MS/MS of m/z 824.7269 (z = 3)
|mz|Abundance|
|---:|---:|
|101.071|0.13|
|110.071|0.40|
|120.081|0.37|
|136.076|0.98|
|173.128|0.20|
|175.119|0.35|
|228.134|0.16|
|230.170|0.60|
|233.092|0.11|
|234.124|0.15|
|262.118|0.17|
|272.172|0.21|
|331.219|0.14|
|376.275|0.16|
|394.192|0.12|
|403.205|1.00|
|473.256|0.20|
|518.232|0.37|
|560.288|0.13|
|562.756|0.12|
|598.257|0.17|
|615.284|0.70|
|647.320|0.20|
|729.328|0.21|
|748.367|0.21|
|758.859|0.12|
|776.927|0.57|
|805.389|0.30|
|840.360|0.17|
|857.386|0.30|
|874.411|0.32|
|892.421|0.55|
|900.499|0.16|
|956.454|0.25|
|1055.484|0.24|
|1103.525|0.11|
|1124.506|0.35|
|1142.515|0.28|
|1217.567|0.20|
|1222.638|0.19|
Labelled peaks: 403.205 = y3 | 136.076 = immonium Y | 615.284 = y5 | 230.170 = tag ion | 892.421 = b7 | 518.232 = y4 | 120.081 = immonium F | 1124.506 = b9-H2O | 175.119 = y1 | 874.411 = b7-H2O | 805.389 = b6 | 857.386 = y7 | 1142.515 = b9 | 956.454 = y8 | 1055.484 = b8 | 748.367 = b5 | 729.328 = y6 | 1217.567 = y10 | 647.320 = b4 | 473.256 = b2 | 598.257 = y5-NH3 | 840.360 = y7-NH3 | 262.118 = int. NF | 228.134 = int. IN | 234.124 = int. NF-CO | 101.071 = immonium Q | 560.288 = b3 | 1103.525 = y9
Best match: [TMT6plex]-QDSSTGSYSINFVQNPN[Deamidated]NNR
Confidence: 70%
Next best: [TMT6plex]-QDSSTGSYSINFVQNPNNN[Deamidated]R (confidence 25%)
The doubt is over which residue is modified.
Species: Rattus norvegicus

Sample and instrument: The sample comes from Rattus norvegicus. The sample: strain: INS-1E; material: cell lysate; medium: Krebs-Ringer bicarbonate HEPES buffer; extract: TiO2 phosphopeptide-enriched; multiplexed conditions: high glucose 16.7 mM and low glucose 2.5 mM at 5, 30 and 60 min. Digested with trypsin. Run on LTQ Orbitrap Elite.